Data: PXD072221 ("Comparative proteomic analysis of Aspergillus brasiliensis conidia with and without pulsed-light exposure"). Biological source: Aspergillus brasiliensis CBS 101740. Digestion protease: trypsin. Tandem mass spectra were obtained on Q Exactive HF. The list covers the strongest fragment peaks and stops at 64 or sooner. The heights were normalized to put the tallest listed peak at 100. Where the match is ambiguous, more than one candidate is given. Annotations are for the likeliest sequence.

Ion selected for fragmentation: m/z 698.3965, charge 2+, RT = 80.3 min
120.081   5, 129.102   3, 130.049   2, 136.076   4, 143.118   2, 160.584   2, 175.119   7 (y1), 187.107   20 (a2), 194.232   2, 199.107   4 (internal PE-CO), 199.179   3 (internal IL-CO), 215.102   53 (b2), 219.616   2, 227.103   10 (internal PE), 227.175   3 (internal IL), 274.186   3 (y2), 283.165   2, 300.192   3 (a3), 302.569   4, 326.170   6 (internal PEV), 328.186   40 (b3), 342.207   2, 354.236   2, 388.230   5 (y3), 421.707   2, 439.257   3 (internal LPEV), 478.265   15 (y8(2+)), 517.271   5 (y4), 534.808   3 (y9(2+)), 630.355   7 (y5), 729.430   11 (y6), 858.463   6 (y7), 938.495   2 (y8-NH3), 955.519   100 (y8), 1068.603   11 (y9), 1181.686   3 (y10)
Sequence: DVILPEVLENVR (0.99)
Error: +1.1 ppm | Protein match: Uncharacterized protein (ASPBRDRAFT_119451, A0A1L9USW0) | Species: Aspergillus brasiliensis | Stretches of unproven order: D1-V2